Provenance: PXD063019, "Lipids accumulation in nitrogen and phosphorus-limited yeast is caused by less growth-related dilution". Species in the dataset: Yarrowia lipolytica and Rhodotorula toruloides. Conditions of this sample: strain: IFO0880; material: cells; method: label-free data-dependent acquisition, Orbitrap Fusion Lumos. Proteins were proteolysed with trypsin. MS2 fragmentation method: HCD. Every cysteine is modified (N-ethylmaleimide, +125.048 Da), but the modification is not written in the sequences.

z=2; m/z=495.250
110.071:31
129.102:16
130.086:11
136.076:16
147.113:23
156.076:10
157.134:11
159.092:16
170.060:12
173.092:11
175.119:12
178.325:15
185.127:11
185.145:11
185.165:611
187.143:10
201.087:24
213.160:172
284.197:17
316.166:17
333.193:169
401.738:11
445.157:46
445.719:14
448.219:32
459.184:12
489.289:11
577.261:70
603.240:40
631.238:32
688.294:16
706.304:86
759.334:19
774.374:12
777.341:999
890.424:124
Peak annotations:
129.102	y1-H2O
130.086	y1-NH3
147.113	y1
157.134	internal IA-CO
159.092	imm. W
173.092	internal AE-CO
185.127	internal IA
185.165	a2
201.087	internal AE
213.160	b2
284.197	b3
316.166	y2-NH3
333.193	y2
445.157	internal AEED
445.719	y7(2+)
448.219	y3
577.261	y4
688.294	y5-H2O
706.304	y5
759.334	y6-H2O
777.341	y6
890.424	y7
Peptide: VIAEEDWK, probability 99%
Calculated mass: 988.4866 Da; Explained intensity: 91%; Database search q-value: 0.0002; Precursor neutral mass: 988.485 Da